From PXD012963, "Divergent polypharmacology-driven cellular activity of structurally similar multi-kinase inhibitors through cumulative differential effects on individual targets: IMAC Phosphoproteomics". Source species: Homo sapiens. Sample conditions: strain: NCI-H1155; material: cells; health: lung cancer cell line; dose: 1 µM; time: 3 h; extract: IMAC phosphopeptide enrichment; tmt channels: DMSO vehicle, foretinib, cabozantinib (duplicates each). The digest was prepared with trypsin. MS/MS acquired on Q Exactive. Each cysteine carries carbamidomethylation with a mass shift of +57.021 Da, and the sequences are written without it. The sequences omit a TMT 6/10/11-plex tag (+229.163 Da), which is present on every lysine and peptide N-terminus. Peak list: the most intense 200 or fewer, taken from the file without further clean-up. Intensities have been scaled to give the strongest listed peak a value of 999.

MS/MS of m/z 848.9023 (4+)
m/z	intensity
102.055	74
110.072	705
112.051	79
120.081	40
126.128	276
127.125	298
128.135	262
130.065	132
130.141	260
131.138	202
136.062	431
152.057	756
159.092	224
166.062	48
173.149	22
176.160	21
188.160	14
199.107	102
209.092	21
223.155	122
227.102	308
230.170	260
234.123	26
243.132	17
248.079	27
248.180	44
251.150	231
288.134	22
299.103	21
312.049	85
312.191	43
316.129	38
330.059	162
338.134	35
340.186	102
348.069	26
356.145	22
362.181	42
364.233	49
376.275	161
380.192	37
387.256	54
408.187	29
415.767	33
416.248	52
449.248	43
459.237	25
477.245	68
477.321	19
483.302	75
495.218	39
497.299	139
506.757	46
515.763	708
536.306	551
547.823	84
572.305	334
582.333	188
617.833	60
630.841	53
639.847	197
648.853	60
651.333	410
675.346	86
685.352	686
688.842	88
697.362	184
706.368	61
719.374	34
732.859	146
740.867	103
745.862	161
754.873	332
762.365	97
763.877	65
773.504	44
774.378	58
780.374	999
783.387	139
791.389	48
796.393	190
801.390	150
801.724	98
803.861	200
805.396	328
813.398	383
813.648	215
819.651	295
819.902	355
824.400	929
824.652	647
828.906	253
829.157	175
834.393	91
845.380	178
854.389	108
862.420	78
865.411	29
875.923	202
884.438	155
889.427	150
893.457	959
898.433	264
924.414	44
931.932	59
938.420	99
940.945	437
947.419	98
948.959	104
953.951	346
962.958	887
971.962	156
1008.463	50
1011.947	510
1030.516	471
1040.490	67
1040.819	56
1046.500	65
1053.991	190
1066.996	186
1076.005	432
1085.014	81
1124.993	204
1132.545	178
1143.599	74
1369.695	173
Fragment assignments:
y4 780.374
y5 893.457
b12-H3PO4^2 962.958
y6^2 515.763
H immonium 110.072
y9^2 685.352
y2 536.306
b12^2 1011.947
y6 1030.516
b14-H3PO4^2 1076.005
y3 651.333
y7^2 572.305
b9-H3PO4^2 754.873
b10-H3PO4^2 805.396
int(EP) 227.102
reporter 127.125
reporter 126.128
b11-H3PO4^2 898.433
reporter 128.135
reporter 130.141
cleaved tag 230.170
int(IH) 251.150
W immonium 159.092
b14^2 1124.993
reporter 131.138
b9^2 803.861
b7-H3PO4^2 639.847
b6-H3PO4^2 582.333
b8-H3PO4^2 697.362
b15-H3PO4^2 1132.545
b10-H2O^2 845.380
y9 1369.695
y1 376.275
y12-H2O^2 884.438
b4^2 497.299
int(IH-CO) 223.155
b10^2 854.389
y10-H2O^2 740.867
int(EP-CO) 199.107
int(PEI) 340.186
b11-H2O^2 938.420
b11^2 947.419
y4-H2O 762.365
y11-NH3^2 834.393
b7^2 688.842
b5^2 547.823
E immonium 102.055
y7 1143.599
int(PEIH) 477.245
b2^2 387.256
b1 416.248
y14^2 1008.463
int(IHL) 364.233
y6-H2O^2 506.757
b2 773.504
int(EIH-H2O) 362.181
int(HLED) 495.218
int(WE) 316.129
int(EIH) 380.192
int(EPE-H2O) 338.134
int(PEIHLE) 719.374
b3^2 415.767
int(EPE) 356.145
int(TW) 288.134
int(EP-H2O) 209.092
int(EI) 243.132
Potential peptides:
- WKGYTS(ph)DDDTWEPEIHLEDCK at M+1 (confidence 0.90)
- WKGYT(ph)SDDDTWEPEIHLEDCK at M+1 (confidence 0.05)
PTMs: phosphorylation on S6
Formula: C139[13C]12H223N31[15N]3O50PS
Calculated monoisotopic mass: 3390.5724 Da
Protein match: M-phase phosphoprotein 8 (MPHOSPH8, Q99549)
Location: 80-100
Protein's organism: Homo sapiens
Stretches of unproven order: S6-D7, P13-E14